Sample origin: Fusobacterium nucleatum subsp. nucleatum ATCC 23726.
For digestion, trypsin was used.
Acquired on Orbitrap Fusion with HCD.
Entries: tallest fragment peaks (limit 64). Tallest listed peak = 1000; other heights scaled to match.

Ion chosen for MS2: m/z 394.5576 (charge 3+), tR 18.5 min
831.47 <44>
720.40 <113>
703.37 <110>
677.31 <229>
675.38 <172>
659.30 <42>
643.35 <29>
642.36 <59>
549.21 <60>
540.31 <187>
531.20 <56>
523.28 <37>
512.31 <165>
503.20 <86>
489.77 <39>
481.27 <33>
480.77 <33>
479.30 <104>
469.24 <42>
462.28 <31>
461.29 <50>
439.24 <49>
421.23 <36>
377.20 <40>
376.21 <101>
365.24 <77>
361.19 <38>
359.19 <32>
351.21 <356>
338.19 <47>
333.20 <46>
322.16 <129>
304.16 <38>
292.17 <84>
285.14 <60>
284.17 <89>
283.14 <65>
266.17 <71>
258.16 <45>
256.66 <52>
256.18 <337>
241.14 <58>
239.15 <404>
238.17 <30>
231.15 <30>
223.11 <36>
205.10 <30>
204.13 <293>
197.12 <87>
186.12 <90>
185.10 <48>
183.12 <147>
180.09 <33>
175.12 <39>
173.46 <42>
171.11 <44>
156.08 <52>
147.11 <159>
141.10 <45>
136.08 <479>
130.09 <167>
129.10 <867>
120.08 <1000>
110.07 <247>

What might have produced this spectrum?
1. VRHFYKFGK | confident, 99%

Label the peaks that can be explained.
147.11: y1+
204.13: y2+
351.21: y3+
479.30: y4+
642.36: y5+
256.18: b2+
197.12: b3++
540.31: b4+
703.37: b5+
831.47: b6+
489.77: b7++
129.10: y1-H2O+
130.09: y1-NH3+
186.12: y2-H2O+
333.20: y3-H2O+
461.29: y4-H2O+
462.28: y4-NH3+
238.17: b2-H2O+
239.15: b2-NH3+
120.08: b2-NH3++
376.21: b3-NH3+
523.28: b4-NH3+
480.77: b7-H2O++
365.24: a3+
512.31: a4+
675.38: a5+
205.10: FG internal
285.14: HF internal
292.17: YK internal
439.24: FYK internal
110.07: imm(H)
136.08: imm(Y)
481.27: b7-H2O++ 13C

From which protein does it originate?
Major outer membrane protein (HMPREF0397_1003, D5RCR8), residues 133 to 141.